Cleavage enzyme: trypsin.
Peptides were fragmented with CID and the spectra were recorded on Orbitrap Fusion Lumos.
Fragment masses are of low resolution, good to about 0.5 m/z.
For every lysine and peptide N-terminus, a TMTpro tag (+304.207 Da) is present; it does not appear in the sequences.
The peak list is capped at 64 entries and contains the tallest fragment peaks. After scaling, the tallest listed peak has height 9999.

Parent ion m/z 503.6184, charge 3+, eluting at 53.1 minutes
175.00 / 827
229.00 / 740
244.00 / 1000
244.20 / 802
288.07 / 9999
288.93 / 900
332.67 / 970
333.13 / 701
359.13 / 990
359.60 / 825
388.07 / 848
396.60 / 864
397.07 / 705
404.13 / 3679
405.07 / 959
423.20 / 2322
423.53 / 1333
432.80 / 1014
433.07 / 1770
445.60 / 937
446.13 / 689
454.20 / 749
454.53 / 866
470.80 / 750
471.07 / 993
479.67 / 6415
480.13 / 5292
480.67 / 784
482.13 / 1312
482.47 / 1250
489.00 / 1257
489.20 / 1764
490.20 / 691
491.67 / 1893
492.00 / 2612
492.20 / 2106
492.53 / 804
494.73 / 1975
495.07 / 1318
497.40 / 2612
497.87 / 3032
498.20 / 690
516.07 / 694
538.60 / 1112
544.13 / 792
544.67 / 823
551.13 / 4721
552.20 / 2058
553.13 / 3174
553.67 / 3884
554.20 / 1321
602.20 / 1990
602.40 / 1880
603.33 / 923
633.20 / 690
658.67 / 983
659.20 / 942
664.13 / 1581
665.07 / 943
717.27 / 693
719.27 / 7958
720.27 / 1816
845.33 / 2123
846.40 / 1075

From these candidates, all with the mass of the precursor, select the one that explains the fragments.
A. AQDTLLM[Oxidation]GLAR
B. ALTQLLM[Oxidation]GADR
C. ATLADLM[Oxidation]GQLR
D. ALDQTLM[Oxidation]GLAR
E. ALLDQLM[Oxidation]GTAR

Answer: E
The counts of b and y ions that match are 4 for A, 3 for B, 2 for C, 3 for D and 11 for E.

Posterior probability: 99%
Matched peaks:
175.00: y1
404.13: y4
551.13: y5
664.13: y6
332.67: y6(2+)
396.60: y7(2+)
454.20: y8(2+)
489.20: b2
602.20: b3
717.27: b4
845.33: b5
423.20: b5(2+)
479.67: b6(2+)
553.67: b7(2+)
229.00: y2-NH3
470.80: b6-H2O(2+)
544.13: b7-H2O(2+)
497.87: p-H2O(3+)
405.07: y4 isotope
490.20: b2 isotope
552.20: y5 isotope
846.40: b5 isotope